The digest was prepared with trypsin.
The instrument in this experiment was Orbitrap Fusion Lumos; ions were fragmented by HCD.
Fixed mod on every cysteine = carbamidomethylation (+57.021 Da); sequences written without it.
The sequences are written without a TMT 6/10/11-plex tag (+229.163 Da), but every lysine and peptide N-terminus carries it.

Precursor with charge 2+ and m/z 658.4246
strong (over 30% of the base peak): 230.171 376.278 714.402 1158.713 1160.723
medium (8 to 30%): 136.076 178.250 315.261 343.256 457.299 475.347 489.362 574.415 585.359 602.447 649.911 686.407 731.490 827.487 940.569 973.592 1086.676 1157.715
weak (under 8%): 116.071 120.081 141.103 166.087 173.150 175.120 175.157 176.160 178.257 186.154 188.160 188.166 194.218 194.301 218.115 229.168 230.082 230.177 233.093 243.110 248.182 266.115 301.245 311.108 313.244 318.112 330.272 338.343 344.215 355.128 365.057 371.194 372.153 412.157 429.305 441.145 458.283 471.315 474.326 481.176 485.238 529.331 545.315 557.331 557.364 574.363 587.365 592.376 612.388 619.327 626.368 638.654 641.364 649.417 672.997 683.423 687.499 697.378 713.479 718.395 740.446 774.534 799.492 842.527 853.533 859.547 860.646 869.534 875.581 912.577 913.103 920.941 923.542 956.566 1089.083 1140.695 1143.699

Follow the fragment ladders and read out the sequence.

The precursor ion at m/z 658.4246 carries charge 2+, so its neutral mass is 1314.835 Da.

Starting from water plus a proton (19.018), the y series reads from the C-terminus:
y1 376.278: +357.260 = K(+229.16)
y2 489.362: +113.084 = L/I
y3 602.447: +113.085 = L/I
y4 731.490: +129.043 = E
y5 859.547: +128.057 = Q
y6 973.592: +114.045 = N
What is left from the last y ion to MH+: 342.25 = L/I with the terminal +229.16

b ladder, starting at 1.007 for a proton, read from the N-terminus:
b1 343.256: +342.249 = L/I with the terminal +229.16
b2 457.299: +114.043 = N
b3 585.359: +128.060 = Q
b4 714.402: +129.043 = E
b5 827.487: +113.085 = L/I
b6 940.569: +113.082 = L/I
From the last b ion up to MH+ less water: 357.26 = K(+229.16)

Match = LNQELLK, mass (calc.) = 1314.828 Da. These steps cannot tell L from I.

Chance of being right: 0.99
Labelled peaks: 230.171 is tag ion, 315.261 is a1, 343.256 is b1, 371.194 is internal QEL, 372.153 is internal NQE, 376.278 is y1, 429.305 is a2, 457.299 is b2, 485.238 is internal NQEL, 489.362 is y2, 557.364 is a3, 585.359 is b3, 602.447 is y3, 649.417 is parent-H2O 2+, 649.911 is parent-NH3 2+, 686.407 is a4, 697.378 is b4-NH3, 713.479 is y4-H2O, 714.402 is b4, 731.490 is y4, 799.492 is a5, 827.487 is b5, 842.527 is y5-NH3, 859.547 is y5, 912.577 is a6, 923.542 is b6-NH3, 940.569 is b6, 956.566 is y6-NH3, 973.592 is y6